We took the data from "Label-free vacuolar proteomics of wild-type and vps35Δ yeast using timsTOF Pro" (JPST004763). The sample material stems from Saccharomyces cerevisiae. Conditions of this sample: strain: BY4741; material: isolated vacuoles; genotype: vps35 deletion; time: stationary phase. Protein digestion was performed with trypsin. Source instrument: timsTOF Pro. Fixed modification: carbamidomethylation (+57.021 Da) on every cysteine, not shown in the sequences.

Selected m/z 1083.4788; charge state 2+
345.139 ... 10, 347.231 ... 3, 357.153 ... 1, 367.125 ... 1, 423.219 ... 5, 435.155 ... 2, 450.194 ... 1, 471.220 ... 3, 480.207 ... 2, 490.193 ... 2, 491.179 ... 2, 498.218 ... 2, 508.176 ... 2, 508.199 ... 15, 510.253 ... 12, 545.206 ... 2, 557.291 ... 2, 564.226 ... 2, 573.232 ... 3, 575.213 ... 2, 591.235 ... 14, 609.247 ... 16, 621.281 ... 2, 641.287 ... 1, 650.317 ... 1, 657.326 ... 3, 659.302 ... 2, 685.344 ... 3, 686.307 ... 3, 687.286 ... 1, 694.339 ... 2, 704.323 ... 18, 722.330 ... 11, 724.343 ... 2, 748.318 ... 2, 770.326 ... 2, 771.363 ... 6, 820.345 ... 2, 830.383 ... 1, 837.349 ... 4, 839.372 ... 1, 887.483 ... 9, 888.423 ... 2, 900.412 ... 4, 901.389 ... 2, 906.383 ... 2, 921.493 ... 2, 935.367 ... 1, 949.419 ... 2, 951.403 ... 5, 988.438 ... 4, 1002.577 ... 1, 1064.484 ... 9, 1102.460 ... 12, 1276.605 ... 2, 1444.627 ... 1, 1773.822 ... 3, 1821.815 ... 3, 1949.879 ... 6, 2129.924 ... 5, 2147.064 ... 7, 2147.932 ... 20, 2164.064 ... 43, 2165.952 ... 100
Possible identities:
  TDQYTIDNIDSENFSFEK (99%)
Mods: none | Chemical formula: C94H136N22O37 | Calculated mass: 2164.9437 Da | Precursor mass error: -0.3 ppm | Share of listed intensity explained: 64% | Bond coverage: 13 of 17 | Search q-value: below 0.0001 | Protein match: Nucleoporin POM152 (POM152, P39685) | Species: Saccharomyces cerevisiae | Order taken from the database: T1-D2, D10-S11, F16-K18
Labelled peaks: 2165.952 [p] | 704.323 [b6-H2O] | 609.247 [b5] | 508.199 [b4] | 591.235 [b5-H2O] | 510.253 [y4] | 1102.460 [y9] | 722.330 [b6] | 345.139 [b3] | 1064.484 [b9] | 1949.879 [y16] | 771.363 [y6] | 423.219 [y3] | 951.403 [b8] | 837.349 [b7] | 900.412 [y7] | 657.326 [y5] | 1821.815 [y15] | 490.193 [b4-H2O] | 480.207 [a4] | 820.345 [b7-NH3] | 491.179 [b4-NH3] | 694.339 [a6] | 1444.627 [y12]